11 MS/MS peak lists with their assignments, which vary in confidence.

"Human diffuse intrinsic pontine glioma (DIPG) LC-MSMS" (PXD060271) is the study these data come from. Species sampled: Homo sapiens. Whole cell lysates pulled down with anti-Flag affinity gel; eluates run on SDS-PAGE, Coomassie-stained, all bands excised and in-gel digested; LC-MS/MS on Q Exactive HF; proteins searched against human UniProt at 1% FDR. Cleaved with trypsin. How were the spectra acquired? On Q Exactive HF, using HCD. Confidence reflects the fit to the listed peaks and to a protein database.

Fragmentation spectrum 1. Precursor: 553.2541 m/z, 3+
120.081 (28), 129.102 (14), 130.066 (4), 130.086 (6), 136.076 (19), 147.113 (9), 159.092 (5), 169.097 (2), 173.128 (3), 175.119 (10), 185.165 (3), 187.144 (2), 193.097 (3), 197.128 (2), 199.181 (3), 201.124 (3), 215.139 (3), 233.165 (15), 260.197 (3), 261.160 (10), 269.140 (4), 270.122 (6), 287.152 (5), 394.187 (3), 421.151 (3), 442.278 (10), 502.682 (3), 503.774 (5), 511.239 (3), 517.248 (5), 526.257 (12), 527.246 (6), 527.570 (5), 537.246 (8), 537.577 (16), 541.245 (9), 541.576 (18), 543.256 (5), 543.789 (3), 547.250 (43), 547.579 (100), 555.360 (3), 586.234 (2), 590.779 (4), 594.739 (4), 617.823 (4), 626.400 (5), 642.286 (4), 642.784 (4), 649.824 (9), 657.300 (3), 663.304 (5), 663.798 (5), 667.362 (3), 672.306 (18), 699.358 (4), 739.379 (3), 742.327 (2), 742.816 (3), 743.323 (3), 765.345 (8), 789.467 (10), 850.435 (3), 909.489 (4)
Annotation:
m/z 175.12: y1
m/z 442.28: y4
m/z 555.36: y5
m/z 626.40: y6
m/z 789.47: y7
m/z 590.78: y10++
m/z 394.19: y10+++
m/z 672.31: y11++
m/z 765.35: y12++
m/z 742.33: b12++
m/z 909.49: y8-NH3
m/z 663.30: y11-H2O++
m/z 663.80: y11-NH3++
m/z 287.15: a2
m/z 547.25: parent-H2O+++
m/z 547.58: parent-NH3+++
m/z 136.08: Y immonium
m/z 159.09: W immonium
Proposed sequence: QWYESHYALPLGR with a calcium ion in place of two protons (+37.947 Da); the site is not settled
Probability correct: 90%
Protein match: Small ribosomal subunit protein eS8 (RPS8, P62241) | Protein's organism: Homo sapiens | Precursor neutral mass: 1656.740 Da

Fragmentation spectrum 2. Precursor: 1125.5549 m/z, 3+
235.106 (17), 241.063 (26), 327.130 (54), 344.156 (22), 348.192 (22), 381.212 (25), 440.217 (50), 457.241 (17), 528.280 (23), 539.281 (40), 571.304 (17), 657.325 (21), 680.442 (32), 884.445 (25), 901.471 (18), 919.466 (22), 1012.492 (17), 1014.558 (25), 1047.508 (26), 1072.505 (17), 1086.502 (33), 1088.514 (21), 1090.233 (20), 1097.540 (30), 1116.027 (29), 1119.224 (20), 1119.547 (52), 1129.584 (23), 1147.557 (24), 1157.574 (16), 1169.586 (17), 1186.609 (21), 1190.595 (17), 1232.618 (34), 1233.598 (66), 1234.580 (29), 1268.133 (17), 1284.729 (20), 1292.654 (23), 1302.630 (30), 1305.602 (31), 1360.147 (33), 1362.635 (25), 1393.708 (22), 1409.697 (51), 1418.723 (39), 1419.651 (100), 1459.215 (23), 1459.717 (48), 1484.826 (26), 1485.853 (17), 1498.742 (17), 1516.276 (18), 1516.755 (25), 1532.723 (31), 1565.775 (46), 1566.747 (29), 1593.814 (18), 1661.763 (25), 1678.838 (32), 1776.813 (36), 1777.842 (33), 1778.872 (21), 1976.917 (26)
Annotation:
m/z 381.21: y3
m/z 528.28: y4
m/z 657.33: y5
m/z 884.45: y7
m/z 1086.50: y9
m/z 1233.60: y10
m/z 1362.64: y11
m/z 1419.65: y12
m/z 1532.72: y13
m/z 1661.76: y14
m/z 1776.81: y15
m/z 1088.51: y19++
m/z 1360.15: y23++
m/z 1409.70: y24++
m/z 1459.22: y25++
m/z 344.16: b3
m/z 457.24: b4
m/z 1302.63: b23++
m/z 327.13: b3-NH3
m/z 440.22: b4-NH3
m/z 539.28: b5-NH3
m/z 1119.22: parent-H2O+++
m/z 1119.55: parent-NH3+++
m/z 235.11: int(FS)
m/z 1459.72: y25++ 13C
Proposed sequence: QSQLVVDWLESIAKDEIGEFSDNIEFYAK with an M+1 precursor
Probability correct: 95%
Mods: none | Protein match: Nuclear pore complex protein Nup107 (NUP107, P57740) | Protein's organism: Homo sapiens | Precursor neutral mass: 3373.643 Da (M+1 peak) | Stretches of unproven order: Q1-Q3, D7-E10, S11-K14, S21-D22, Y27-K29

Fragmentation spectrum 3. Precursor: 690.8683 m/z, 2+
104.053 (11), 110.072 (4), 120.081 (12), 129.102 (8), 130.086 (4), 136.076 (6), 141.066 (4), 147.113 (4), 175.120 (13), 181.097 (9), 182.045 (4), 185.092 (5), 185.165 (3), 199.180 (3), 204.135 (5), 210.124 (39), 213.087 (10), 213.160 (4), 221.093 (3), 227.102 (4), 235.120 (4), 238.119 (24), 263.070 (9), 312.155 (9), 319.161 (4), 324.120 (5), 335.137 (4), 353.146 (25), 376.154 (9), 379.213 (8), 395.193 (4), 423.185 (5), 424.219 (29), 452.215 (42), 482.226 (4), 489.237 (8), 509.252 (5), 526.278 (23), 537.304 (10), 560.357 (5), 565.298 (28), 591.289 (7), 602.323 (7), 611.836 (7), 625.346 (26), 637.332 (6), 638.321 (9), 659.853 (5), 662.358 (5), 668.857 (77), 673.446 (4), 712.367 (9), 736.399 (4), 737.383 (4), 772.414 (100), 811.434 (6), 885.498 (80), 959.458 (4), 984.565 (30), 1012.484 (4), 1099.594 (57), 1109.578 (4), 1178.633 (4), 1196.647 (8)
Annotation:
m/z 175.12: y1
m/z 379.21: y3
m/z 526.28: y4
m/z 625.35: y5
m/z 772.41: y6
m/z 885.50: y7
m/z 984.57: y8
m/z 1099.59: y9
m/z 1196.65: y10
m/z 185.09: b2
m/z 509.25: y4-NH3
m/z 1178.63: y10-H2O
m/z 181.10: int(T[Dehydrated]P)
m/z 185.17: int(VI-CO)
m/z 213.09: int(PD)
m/z 213.16: int(VI)
m/z 312.16: int(PDV)
m/z 395.19: int(T[Dehydrated]PDV)
m/z 120.08: F immonium
Proposed sequence: TT[Dehydrated]PDVIFVFGFR
Probability correct: 45%
Competing matches: T[Dehydrated]TPDVIFVFGFR, probability 45%
The fragments leave the site open.
Protein match: Small ribosomal subunit protein eS24 (RPS24, P62847) | Protein's organism: Homo sapiens | Precursor neutral mass: 1379.722 Da

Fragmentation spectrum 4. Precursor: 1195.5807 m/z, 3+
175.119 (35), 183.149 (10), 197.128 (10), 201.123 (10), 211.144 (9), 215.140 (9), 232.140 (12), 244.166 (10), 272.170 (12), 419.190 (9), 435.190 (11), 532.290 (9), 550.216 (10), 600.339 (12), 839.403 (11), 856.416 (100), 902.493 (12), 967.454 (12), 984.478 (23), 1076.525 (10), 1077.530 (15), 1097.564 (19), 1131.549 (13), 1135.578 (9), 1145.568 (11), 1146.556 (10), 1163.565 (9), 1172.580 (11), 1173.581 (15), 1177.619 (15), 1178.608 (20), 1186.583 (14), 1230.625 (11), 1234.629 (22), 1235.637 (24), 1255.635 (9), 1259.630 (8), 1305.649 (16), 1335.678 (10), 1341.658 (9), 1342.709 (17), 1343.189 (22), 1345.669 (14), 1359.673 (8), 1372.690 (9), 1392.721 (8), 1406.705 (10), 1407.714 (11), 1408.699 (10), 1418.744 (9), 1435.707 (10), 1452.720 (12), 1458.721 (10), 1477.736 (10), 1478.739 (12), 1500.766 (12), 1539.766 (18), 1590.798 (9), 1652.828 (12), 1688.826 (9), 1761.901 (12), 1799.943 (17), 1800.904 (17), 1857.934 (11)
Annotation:
m/z 175.12: y1
m/z 232.14: y2
m/z 856.42: y8
m/z 984.48: y9
m/z 1097.56: y10
m/z 1234.63: y11
m/z 1305.65: y12
m/z 1452.72: y13
m/z 1539.77: y14
m/z 1652.83: y15
m/z 1799.94: y16
m/z 1135.58: y20++
m/z 1235.64: y22++
m/z 1343.19: y24++
m/z 1392.72: y25++
m/z 435.19: b4
m/z 550.22: b5
m/z 839.40: y8-NH3
m/z 967.45: y9-NH3
m/z 1435.71: y13-NH3
m/z 201.12: int(IS)
Proposed sequence: YGVDDYSVSQISLEQ[Deamidated]VFLSFAHLQPPTAEEGR with an M+1 precursor
Probability correct: 75%
Competing matches: YGVDDYSVSQ[Deamidated]ISLEQVFLSFAHLQPPTAEEGR with an M+1 precursor, probability 15%
Protein match: Phospholipid-transporting ATPase ABCA3 (ABCA3, Q99758) | Protein's organism: Homo sapiens | Precursor neutral mass: 3583.720 Da (M+1 peak)

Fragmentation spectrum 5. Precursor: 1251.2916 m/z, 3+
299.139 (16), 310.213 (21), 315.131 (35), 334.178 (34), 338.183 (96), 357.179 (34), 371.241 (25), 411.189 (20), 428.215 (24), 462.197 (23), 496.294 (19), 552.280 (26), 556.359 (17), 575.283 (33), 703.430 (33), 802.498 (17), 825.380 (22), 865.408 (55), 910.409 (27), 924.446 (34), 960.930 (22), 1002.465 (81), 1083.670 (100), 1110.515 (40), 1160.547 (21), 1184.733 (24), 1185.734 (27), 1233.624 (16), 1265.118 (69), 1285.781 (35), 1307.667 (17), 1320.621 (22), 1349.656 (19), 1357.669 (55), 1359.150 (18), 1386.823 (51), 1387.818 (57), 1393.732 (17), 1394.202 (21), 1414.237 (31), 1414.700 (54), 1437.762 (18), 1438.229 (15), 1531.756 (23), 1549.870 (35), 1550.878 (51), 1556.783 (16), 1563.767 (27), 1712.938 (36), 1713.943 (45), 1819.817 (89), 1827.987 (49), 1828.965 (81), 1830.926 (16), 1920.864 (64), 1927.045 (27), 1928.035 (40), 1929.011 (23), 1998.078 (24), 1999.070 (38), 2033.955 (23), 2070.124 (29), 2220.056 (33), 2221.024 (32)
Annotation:
m/z 338.18: y2
m/z 552.28: y4
m/z 865.41: y7
m/z 1002.47: y8
m/z 1819.82: y15
m/z 910.41: y15++
m/z 1920.86: y16
m/z 960.93: y16++
m/z 2033.96: y17
m/z 1110.52: y18++
m/z 1265.12: y21++
m/z 1357.67: y23++
m/z 1563.77: y27++
m/z 334.18: b3
m/z 825.38: b7
m/z 924.45: b8
m/z 1320.62: y22-NH3++
m/z 310.21: int(PIV)
m/z 428.22: int(QAEV)
m/z 496.29: int(PIVW)
Proposed sequence: GIYYQAEVLGQPIVWITPYAFSHDHPTDVDYR with an M+1 precursor
Probability correct: 90%
Mods: none | Protein match: Pescadillo homolog (PES1, O00541) | Protein's organism: Homo sapiens | Precursor neutral mass: 3750.853 Da (M+1 peak) | Stretches of unproven order: G1-Y3, Y4-Q5, A6-E7, G10-Q11, P12-V14, P18-D24, P26-D28, V29-D30, Y31-R32

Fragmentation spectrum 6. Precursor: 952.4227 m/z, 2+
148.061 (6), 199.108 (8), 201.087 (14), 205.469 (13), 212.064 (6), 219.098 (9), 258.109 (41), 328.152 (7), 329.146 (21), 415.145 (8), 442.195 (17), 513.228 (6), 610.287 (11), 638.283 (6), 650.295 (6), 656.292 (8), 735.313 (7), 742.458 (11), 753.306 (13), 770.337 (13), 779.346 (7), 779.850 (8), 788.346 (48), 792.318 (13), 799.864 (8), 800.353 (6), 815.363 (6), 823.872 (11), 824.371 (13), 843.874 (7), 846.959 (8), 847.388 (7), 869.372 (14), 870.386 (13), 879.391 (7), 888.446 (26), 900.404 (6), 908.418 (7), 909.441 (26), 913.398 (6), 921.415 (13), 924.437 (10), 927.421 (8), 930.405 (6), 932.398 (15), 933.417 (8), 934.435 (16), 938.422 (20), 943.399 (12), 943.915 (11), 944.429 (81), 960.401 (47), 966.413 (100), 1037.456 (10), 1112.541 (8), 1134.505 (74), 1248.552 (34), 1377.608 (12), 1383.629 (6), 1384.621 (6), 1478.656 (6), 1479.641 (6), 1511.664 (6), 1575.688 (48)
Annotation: nothing assigned
Proposed sequence: no peptide assigned
Precursor neutral mass: 1902.831 Da

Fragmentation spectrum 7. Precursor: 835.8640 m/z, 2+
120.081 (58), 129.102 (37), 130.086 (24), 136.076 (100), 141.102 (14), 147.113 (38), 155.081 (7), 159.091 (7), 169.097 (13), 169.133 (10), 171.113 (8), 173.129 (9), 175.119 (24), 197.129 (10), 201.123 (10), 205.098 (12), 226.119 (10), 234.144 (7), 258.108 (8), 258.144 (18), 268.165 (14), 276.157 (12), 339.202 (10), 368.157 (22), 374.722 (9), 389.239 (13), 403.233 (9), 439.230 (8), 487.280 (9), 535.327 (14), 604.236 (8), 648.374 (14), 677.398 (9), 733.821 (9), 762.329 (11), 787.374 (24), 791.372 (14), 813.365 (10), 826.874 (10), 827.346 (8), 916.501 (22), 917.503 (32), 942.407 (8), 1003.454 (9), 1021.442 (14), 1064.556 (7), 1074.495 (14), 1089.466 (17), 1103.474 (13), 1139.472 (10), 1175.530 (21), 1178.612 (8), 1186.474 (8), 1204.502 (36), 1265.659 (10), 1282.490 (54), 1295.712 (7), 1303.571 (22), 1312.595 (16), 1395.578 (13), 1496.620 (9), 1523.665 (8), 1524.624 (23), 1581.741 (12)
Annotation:
m/z 147.11: y1
m/z 276.16: y2
m/z 389.24: y3
m/z 791.37: y7
m/z 942.41: y8
m/z 1089.47: y9
m/z 1204.50: y10
m/z 1303.57: y11
m/z 733.82: y12++
m/z 1523.67: y13
m/z 762.33: y13++
m/z 205.10: b2
m/z 368.16: b3
m/z 1282.49: b11
m/z 1395.58: b12
m/z 1524.62: b13
m/z 129.10: y1-H2O
m/z 130.09: y1-NH3
m/z 258.14: y2-H2O
m/z 1186.47: y10-H2O
m/z 1496.62: a13
m/z 827.35: parent-NH3++
m/z 120.08: F immonium
m/z 136.08: Y immonium
Proposed sequence: FGYVDFESAEDLEK plus a sodium ion in place of a proton (+21.982 Da), site not determined
Probability correct: 90%
Protein match: Nucleolin (NCL, P19338) | Protein's organism: Homo sapiens | Precursor neutral mass: 1669.713 Da

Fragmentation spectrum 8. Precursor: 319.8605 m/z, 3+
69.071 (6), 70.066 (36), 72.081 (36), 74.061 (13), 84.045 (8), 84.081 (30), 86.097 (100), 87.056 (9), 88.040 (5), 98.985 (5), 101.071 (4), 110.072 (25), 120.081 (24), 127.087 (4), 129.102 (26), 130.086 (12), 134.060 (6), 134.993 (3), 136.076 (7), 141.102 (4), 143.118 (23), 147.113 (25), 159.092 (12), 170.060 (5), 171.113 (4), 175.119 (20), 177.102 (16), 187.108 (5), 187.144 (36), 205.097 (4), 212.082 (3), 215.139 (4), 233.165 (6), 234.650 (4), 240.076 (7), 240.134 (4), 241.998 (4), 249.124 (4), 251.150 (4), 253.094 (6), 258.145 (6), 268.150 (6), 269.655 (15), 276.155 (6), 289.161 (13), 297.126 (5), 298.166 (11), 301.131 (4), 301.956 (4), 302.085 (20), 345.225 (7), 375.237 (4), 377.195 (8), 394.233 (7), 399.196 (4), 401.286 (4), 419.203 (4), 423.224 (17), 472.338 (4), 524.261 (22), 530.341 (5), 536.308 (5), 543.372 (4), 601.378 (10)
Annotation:
m/z 175.12: y1
m/z 345.23: y3
m/z 530.34: y4
m/z 601.38: y5
m/z 394.23: y6++
m/z 171.11: b2
m/z 143.12: a2
m/z 72.08: V immonium
m/z 86.10: L/I immonium
m/z 159.09: W immonium
Proposed sequence: AVWAK[Carbamidomethyl]GIR
Probability correct: 75%
Precursor neutral mass: 956.560 Da

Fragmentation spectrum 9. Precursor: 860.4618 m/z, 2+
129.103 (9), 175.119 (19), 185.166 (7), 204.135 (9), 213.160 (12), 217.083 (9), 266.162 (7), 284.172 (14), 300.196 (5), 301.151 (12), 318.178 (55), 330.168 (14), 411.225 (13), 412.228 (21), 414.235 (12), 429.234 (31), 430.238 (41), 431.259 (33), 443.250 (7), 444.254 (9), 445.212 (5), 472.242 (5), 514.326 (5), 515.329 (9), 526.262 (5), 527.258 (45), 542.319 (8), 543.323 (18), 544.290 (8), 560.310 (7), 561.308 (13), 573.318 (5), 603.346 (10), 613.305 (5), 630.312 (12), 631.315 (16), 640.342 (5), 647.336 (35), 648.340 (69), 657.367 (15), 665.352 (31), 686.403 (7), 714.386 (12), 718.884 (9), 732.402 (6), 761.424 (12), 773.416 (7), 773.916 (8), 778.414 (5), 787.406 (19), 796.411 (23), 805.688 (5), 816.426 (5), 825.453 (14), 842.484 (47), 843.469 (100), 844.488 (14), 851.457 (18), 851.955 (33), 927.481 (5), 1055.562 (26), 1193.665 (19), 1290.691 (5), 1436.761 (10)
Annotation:
m/z 284.17: y2
m/z 665.35: y5
m/z 1193.67: y10
m/z 412.23: b4
m/z 527.26: b5
m/z 927.48: b9
m/z 1055.56: b10
m/z 1436.76: b13
m/z 718.88: b13++
m/z 787.41: b14++
m/z 129.10: y1-H2O
m/z 266.16: y2-H2O
m/z 560.31: y9-NH3++
m/z 816.43: y14-NH3++
m/z 778.41: b14-H2O++
m/z 851.46: parent-H2O++
m/z 851.96: parent-NH3++
Proposed sequence: APSRN[Deamidated]GMVLKPHFHK
Probability correct: 70%
Precursor neutral mass: 1718.909 Da

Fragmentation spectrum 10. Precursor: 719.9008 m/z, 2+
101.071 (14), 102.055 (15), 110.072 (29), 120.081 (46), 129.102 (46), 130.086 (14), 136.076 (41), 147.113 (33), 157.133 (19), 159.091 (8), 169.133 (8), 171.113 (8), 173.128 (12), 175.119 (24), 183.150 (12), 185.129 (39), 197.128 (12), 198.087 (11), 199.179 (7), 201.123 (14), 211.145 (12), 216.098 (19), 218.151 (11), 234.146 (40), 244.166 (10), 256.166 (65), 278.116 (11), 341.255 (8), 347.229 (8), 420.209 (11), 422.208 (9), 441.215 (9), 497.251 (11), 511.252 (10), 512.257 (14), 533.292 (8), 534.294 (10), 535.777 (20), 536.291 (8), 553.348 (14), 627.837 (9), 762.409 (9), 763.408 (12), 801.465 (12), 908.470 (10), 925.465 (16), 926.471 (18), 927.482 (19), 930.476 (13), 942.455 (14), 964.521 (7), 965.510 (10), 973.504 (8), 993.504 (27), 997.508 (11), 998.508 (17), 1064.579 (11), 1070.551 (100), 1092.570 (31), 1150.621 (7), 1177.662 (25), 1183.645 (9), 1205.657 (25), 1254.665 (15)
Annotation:
m/z 147.11: y1
m/z 234.15: y2
m/z 347.23: y3
m/z 973.50: y8
m/z 1070.55: y9
m/z 535.78: y9++
m/z 1183.65: y10
m/z 1254.67: y11
m/z 627.84: y11++
m/z 185.13: b2
m/z 256.17: b3
m/z 993.50: b9
m/z 1092.57: b10
m/z 1205.66: b11
m/z 129.10: y1-H2O
m/z 130.09: y1-NH3
m/z 157.13: a2
m/z 965.51: a9
m/z 1064.58: a10
m/z 1177.66: a11
m/z 173.13: int(IS-CO)
m/z 183.15: int(LP-CO)
m/z 201.12: int(IS)
m/z 211.15: int(LP)
m/z 136.08: Y immonium
Proposed sequence: LAALPNVYEVISK with a sodium ion in place of a proton (+21.982 Da); the site is not settled
Probability correct: 90%
Protein match: DNA replication licensing factor MCM5 (MCM5, P33992) | Protein's organism: Homo sapiens | Precursor neutral mass: 1437.787 Da

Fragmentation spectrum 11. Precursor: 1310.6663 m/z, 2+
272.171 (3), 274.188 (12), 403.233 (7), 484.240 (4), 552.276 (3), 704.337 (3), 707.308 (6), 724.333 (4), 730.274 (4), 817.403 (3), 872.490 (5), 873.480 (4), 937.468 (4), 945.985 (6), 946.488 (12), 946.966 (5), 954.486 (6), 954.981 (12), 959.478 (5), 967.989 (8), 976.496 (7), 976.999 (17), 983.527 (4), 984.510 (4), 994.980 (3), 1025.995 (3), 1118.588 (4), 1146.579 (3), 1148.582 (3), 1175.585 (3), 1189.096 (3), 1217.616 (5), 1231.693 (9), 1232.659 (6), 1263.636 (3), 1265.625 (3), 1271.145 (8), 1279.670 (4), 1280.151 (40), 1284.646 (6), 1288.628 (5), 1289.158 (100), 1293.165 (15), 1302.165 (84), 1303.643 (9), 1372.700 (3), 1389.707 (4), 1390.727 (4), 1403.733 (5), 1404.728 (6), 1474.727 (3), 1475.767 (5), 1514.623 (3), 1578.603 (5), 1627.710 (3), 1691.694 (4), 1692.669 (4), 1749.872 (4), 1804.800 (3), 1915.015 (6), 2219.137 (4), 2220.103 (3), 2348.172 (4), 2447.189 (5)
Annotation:
m/z 274.19: y2
m/z 403.23: y3
m/z 872.49: y7
m/z 1148.58: y9
m/z 1403.73: y12
m/z 1474.73: y13
m/z 707.31: b6
m/z 1146.58: b10
m/z 1217.62: b11
m/z 983.53: y8-H2O
m/z 984.51: y8-NH3
m/z 1288.63: y11-H2O
m/z 1118.59: a10
m/z 1302.17: parent-NH3++
m/z 1404.73: y12 13C
Proposed sequence: INNVIDNLIVAPGTFEVQIEEVR, carrying a calcium ion in place of two protons (+37.947 Da) at an undetermined site
Probability correct: 30%
Precursor neutral mass: 2619.318 Da